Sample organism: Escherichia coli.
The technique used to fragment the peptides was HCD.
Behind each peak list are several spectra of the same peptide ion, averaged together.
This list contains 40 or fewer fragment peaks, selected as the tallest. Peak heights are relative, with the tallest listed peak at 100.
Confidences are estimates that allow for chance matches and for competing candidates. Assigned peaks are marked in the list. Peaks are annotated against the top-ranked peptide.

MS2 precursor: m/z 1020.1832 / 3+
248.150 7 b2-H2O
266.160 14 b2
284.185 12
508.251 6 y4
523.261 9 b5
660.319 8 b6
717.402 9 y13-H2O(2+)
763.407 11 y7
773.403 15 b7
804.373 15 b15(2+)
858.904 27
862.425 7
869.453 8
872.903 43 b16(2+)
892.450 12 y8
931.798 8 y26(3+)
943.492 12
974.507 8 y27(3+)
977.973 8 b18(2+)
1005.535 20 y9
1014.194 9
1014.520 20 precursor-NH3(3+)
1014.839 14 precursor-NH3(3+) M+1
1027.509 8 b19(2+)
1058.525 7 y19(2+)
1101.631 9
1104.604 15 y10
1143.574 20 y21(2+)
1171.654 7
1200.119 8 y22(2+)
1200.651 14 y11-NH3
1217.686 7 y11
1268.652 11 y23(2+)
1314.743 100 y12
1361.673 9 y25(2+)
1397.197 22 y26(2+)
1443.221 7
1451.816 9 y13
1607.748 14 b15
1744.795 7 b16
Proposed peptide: HKAGEHIGIC(cam)SVC(cam)SAHPLVIEAALAFDR, firm, 99%
Modifications: carbamidomethylation on C10 and carbamidomethylation on C13 | Formula: C133H212N40O39S2 | Monoisotopic mass: 3057.5277 Da | Source protein: D-tagatose-1,6-bisphosphate aldolase subunit GatZ (gatZ, P0C8J8)